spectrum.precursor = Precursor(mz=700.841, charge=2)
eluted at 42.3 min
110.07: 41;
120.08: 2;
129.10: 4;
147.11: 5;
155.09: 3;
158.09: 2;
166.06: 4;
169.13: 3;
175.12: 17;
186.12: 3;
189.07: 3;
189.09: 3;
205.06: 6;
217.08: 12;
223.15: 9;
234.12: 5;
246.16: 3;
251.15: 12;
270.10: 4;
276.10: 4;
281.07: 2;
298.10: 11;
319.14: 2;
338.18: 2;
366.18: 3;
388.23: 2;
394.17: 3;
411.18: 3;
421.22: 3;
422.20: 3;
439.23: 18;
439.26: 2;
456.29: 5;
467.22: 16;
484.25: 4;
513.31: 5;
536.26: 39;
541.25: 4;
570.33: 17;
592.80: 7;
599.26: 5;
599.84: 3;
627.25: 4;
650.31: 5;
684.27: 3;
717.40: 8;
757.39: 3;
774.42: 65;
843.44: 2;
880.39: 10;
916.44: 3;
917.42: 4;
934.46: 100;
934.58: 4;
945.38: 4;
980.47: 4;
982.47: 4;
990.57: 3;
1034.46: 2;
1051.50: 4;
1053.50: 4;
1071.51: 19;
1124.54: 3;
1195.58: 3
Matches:
1. TDLHC(+57.02)GFGGPLAR - confident, 99%
Modified residues: carbamidomethylation on C5 | Calculated monoisotopic mass: 1399.6667 Da | Intensity explained: 80% | Protein's organism: Homo sapiens | Stretches of unproven order: P10-L11
Ion assignments: imm H 110.07 | imm F 120.08 | y1-NH3 158.09 | y1 175.12 | a2 189.09 | b2 217.08 | int. LH-CO 223.15 | y2 246.16 | int. LH 251.15 | int. HC(+57.02)-CO 270.10 | int. HC(+57.02) 298.10 | int. DLH 366.18 | int. LHC(+57.02) 411.18 | a4 439.23 | y4-NH3 439.26 | y4 456.29 | b4 467.22 | y5 513.31 | y10 2+ 536.26 | y6 570.33 | y11 2+ 592.80 | a5 599.26 | b5 627.25 | y12 2+ 650.31 | y7 717.40 | y8-NH3 757.39 | y8 774.42 | y9-NH3 917.42 | y9 934.46 | b9 945.38 | y10 1071.51

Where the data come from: The sample is from Homo sapiens. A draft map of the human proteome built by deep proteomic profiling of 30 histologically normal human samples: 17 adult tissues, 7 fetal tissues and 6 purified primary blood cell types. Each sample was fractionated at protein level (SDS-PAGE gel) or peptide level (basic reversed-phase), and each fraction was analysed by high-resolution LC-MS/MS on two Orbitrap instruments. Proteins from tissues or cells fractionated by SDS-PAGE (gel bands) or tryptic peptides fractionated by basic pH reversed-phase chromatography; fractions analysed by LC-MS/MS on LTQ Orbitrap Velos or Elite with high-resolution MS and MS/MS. Recorded for this sample: clinical group: histologically normal; time: adult; material: B cells; extract: basic reversed-phase peptide fractionation; method: basic reversed-phase fractionation, LTQ Orbitrap Elite; fraction: 12. Precursors were fragmented using HCD.